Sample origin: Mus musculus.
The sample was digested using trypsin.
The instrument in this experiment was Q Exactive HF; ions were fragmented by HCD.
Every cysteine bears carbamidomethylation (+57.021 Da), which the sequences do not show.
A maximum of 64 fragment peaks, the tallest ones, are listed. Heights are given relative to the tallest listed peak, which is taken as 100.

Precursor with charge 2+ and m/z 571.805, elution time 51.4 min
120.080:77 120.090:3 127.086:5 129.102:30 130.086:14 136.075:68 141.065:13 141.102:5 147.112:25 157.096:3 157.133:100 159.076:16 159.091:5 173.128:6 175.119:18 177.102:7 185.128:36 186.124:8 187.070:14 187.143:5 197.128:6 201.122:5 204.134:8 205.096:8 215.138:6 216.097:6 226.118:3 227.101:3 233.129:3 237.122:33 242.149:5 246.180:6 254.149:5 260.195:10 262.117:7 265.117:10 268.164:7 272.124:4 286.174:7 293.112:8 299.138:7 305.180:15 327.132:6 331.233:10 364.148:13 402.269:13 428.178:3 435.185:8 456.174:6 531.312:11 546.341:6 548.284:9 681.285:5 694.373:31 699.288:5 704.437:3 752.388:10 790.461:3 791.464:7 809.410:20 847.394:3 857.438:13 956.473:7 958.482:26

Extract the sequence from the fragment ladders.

Neutral precursor mass: 1141.595 Da, from m/z 571.805 at charge 2+.

Reading from the C-terminal end, the y series starts at water plus a proton (19.018):
y1 147.112: +128.094 = K
y2 260.195: +113.083 = L/I
y3 331.233: +71.038 = A
y4 402.269: +71.036 = A
y5 531.312: +129.043 = E
y6 694.373: +163.061 = Y
y7 857.438: +163.065 = Y
y8 958.482: +101.044 = T
Step from the final y ion to the whole peptide (MH+): 184.12 = a gap, perhaps A + L/I

b series (read from the N-terminus; start 1.007, a proton):
b2 185.128: +184.121 = a gap, perhaps A + L/I
b3 286.174: +101.046 = T

Reading, N- to C-terminus: {184.121}TYYEAALK (unresolved stretches are given as masses). I and L are not distinguished.

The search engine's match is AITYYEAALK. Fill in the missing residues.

184.121: AI, 184.121 by calculation
Calculated mass 1141.602 Da; observed 1141.595 Da.

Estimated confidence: confident, 99%
Annotated peaks: 129.102 (y1-H2O); 130.086 (y1-NH3); 136.075 (Imm-Y); 147.112 (y1); 157.133 (a2); 185.128 (b2); 187.143 (internal-IT-CO); 197.128 (internal-IT-H2O); 215.138 (internal-IT); 237.122 (internal-TY-CO); 260.195 (y2); 265.117 (internal-TY); 268.164 (b3-H2O); 272.124 (internal-EAA); 286.174 (b3); 293.112 (internal-YE); 299.138 (internal-YY-CO); 327.132 (internal-YY); 331.233 (y3); 364.148 (internal-YEA); 402.269 (y4); 428.178 (internal-TYY); 435.185 (internal-YEAA); 456.174 (internal-YYE); 531.312 (y5); 694.373 (y6); 857.438 (y7); 958.482 (y8)